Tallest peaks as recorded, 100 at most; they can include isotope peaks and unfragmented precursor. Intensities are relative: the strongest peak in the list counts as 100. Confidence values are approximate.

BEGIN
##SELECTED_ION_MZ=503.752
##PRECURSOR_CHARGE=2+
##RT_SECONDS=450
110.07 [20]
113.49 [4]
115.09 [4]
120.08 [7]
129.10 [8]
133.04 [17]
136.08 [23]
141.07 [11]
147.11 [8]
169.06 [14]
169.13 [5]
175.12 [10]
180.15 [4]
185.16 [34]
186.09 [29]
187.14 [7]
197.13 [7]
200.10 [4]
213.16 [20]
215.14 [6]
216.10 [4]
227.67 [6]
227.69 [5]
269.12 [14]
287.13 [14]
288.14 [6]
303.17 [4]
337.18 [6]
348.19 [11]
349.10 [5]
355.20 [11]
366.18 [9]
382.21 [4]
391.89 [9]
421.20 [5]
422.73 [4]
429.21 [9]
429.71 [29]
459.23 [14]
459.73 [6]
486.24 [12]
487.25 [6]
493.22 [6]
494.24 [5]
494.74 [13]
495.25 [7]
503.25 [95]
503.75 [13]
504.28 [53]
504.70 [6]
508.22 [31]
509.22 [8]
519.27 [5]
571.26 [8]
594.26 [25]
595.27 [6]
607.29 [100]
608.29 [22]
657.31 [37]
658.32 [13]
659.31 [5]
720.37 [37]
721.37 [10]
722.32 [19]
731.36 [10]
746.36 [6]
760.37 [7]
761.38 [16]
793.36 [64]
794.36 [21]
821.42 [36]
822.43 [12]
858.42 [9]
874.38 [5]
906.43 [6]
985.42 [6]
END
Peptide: ANTIVC[+57.0215]NSK - confident
Modified residues: carbamidomethylation on C6; Calculated mass: 1005.4913 Da; Backbone bonds with an ion: 6 of 8; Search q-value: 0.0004; Taxon: Homo sapiens; Precursor neutral mass: 1005.489 Da; Specificity: one end was not made by the enzyme
Explained peaks:
mz,ion
607.29,y5
720.37,y6
821.42,y7
508.22,y4
186.09,b2
608.29,y5+i
133.04,imm(C(cam))
269.12,b3-18
169.06,b2-17
287.13,b3
459.23,y8-18(2+)
503.75,p(2+)
494.74,p-18(2+)
822.43,y7+i
348.19,y3
721.37,y6+i
147.11,y1
509.22,y4+i
129.10,y1-18
495.25,p-18(2+)+i
459.73,y8-18(2+)+i
288.14,b3+i
382.21,b4-18

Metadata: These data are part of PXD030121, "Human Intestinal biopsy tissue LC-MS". This one is from Homo sapiens. Biopsy ground in liquid nitrogen, TCA/acetone precipitation, urea solubilisation, reduction/alkylation, trypsin digestion; EASY-nLC 1200 nanoflow LC, Orbitrap Exploris 480, label-free. Sample details: material: colon biopsy tissue; clinical group: severe ulcerative colitis; treatment: none (no infliximab history). The enzyme used for digestion was trypsin. Acquisition details: instrument Orbitrap Exploris 480, fragmentation HCD.